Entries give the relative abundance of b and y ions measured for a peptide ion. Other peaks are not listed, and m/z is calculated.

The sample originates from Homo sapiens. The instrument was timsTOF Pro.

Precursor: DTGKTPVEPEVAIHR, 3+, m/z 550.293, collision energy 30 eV
402.198 290 b(4) | 411.235 350 y(7)(2+) | 425.262 467 y(3) | 496.299 817 y(4) | 503.246 203 b(5) | 573.817 344 y(10)(2+)
577.290 117 b(11)(2+) | 595.367 458 y(5) | 600.299 257 b(6) | 699.367 194 b(7) | 716.899 212 y(13)(2+) | 724.410 96 y(6)
767.423 63 y(14)(2+) | 821.463 999 y(7) | 828.410 757 b(8) | 950.505 123 y(8) | 1054.505 123 b(10) | 1146.627 209 y(10)

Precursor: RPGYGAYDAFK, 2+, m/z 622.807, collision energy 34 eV
294.181 596 y(2) | 531.267 653 b(5) | 602.305 540 b(6) | 765.368 218 b(7) | 771.367 733 y(7) | 880.395 500 b(8)
951.432 999 b(9) | 1098.500 362 b(10)

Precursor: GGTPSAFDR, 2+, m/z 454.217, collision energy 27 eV
216.098 64 b(3) | 290.146 39 y(2) | 437.214 135 y(3) | 471.220 42 b(6) | 508.251 424 y(4) | 595.283 672 y(5)
692.336 999 y(6) | 733.315 47 b(8) | 793.384 30 y(7)

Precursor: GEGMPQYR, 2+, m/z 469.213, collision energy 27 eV
244.093 348 b(3) | 563.294 999 y(4) | 694.334 453 y(5) | 751.356 592 y(6) | 763.308 407 b(7) | 880.398 264 y(7)